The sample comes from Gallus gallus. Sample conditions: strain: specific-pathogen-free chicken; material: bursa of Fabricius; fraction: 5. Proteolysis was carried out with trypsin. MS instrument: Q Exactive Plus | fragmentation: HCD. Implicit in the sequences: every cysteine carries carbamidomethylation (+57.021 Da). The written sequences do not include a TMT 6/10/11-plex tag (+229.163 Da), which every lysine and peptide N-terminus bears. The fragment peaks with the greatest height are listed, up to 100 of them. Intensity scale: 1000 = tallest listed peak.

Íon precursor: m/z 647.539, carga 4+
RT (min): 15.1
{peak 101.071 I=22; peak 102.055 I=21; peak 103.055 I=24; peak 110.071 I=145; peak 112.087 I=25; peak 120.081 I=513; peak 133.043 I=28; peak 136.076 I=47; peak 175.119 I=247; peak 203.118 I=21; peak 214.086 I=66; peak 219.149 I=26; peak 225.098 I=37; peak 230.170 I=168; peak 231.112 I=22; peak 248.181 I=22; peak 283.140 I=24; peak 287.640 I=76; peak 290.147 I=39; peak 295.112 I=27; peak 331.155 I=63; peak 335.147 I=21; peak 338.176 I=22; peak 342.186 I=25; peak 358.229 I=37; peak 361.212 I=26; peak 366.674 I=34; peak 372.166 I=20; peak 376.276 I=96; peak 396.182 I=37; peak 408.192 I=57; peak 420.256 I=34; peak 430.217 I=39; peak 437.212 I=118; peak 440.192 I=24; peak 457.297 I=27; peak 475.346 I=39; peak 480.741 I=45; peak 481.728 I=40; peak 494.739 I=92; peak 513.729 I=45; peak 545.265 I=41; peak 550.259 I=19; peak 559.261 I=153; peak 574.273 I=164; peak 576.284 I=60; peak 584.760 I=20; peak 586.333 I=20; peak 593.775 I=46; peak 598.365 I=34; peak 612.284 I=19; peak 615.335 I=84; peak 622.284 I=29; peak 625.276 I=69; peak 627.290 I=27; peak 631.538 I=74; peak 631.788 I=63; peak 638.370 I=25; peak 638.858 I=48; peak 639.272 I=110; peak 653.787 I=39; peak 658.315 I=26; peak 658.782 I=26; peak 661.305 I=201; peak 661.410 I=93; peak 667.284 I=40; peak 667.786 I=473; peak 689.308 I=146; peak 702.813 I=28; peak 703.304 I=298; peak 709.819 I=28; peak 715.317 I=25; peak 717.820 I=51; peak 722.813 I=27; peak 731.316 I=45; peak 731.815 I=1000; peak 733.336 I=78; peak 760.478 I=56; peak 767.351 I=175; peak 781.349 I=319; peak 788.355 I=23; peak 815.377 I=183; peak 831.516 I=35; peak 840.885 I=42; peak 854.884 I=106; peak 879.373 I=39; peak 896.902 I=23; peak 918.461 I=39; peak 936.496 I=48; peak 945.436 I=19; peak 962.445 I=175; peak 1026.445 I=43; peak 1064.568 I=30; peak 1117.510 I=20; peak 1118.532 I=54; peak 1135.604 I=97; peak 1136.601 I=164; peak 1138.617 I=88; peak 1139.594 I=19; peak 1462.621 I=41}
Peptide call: RECPSEECGAGVFM(ox)ASHFDR [0.99]
Mods: oxidation on M14; Chemical formula: C104[13C]4H164N31[15N]O36S3; Matched intensity: 68%; Bond coverage: 16 of 19; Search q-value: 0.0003; Precursor neutral mass: 2586.127 Da; Residues the ladder does not order: R1-C3, P4-S5
Labelled peaks: E immonium 102.06, H immonium 110.07, R-NH3 immonium 112.09, F immonium 120.08, C(cam) immonium 133.04, y1 175.12, internal SH 225.10, intact tag 230.17, y4++ 287.64, y2 290.15, internal FM(ox) 295.11, y5++ 331.16, b3++ 338.18, y6++ 366.67, internal SHF 372.17, y7-CH4SO++ 408.19, b5++ 430.22, y3 437.21, y7++ 440.19, y8-CH4SO++ 481.73, b6++ 494.74, y8++ 513.73, b7-H2O++ 550.26, b7++ 559.26, y4 574.27, y11++ 627.29, parent-CH4SO++++ 631.54, parent-CH4SO++++ 13C 631.79, b8++ 639.27, b3-NH3 658.32, b9-H2O++ 658.78, y5 661.31, b9++ 667.79, b10++ 703.30, y6-NH3 715.32, b11-H2O++ 722.81, b11++ 731.82, b12++ 781.35, y7-CH4SO 815.38, b13++ 854.88, y7 879.37, y8-CH4SO 962.45, y8 1026.45, b7 1117.51, y10-CH4SO 1118.53, b11 1462.62